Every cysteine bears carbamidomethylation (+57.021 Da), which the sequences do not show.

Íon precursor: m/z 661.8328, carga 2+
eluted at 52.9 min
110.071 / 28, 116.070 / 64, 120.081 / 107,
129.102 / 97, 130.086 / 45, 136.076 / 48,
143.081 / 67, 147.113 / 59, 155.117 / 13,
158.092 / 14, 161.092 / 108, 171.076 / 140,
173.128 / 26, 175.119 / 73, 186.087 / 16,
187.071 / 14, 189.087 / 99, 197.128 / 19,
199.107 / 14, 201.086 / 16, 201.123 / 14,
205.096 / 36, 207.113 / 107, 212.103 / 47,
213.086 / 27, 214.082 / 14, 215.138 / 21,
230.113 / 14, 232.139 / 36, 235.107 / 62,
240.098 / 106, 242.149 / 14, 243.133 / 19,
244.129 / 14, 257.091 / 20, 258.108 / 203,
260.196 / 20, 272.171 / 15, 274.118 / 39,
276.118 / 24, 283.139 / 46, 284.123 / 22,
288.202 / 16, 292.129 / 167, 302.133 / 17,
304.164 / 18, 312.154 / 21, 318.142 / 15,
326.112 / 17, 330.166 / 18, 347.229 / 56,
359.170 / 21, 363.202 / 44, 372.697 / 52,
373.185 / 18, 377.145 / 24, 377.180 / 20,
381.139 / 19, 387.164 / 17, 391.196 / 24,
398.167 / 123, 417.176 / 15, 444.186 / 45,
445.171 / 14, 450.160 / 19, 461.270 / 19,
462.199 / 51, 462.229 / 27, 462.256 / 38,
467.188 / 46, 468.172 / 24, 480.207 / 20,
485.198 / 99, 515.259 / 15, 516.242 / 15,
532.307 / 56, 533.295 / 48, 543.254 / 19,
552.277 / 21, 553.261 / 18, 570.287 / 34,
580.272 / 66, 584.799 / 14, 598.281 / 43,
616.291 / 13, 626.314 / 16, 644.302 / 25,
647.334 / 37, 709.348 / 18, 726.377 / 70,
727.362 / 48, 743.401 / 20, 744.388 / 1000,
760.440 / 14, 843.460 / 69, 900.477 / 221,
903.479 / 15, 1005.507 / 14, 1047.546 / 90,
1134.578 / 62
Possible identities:
- STSFGVPNAN[+0.9840]SIK | 0.60
- STSFGVPN[+0.9840]ANSIK | 0.40
The fragments leave the site open.
From protein: Smoothelin (SMTN, P53814)
Protein positions: 790-802
Annotation under the best match: F immonium = 120.08; y1-H2O = 129.10; y1-NH3 = 130.09; y1 = 147.11; internal-NA-CO = 158.09; a2 = 161.09; b2-H2O = 171.08; internal-SI-CO = 173.13; internal-NA = 186.09; internal-AN[+0.9840] = 187.07; b2 = 189.09; internal-VP = 197.13; internal-SI = 201.12; internal-FG = 205.10; internal-SF-CO = 207.11; internal-PN = 212.10; internal-SF = 235.11; b3-H2O = 258.11; y2 = 260.20; internal-SFG-H2O = 274.12; b3 = 276.12; internal-PNA = 283.14; internal-SFG = 292.13; internal-FGV = 304.16; y3 = 347.23; y7(2+) = 372.70; internal-SFGV = 391.20; internal-PNAN[+0.9840] = 398.17; b5-H2O = 462.20; y4 = 462.26; b5 = 480.21; internal-PNAN[+0.9840]S = 485.20; y5 = 533.30; internal-PNAN[+0.9840]SI = 598.28; y6 = 647.33; y7-H2O = 726.38; y7-NH3 = 727.36; y7 = 744.39; y8 = 843.46; y9 = 900.48; y10 = 1047.55; y11 = 1134.58

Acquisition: Sample species: Homo sapiens. Conditions of this sample: clinical group: histologically normal; time: adult; material: rectum; extract: SDS-PAGE gel protein fractionation; method: gel fractionation, LTQ Orbitrap Elite; fraction: 17. Enzyme: trypsin. How were the ions fragmented? By HCD.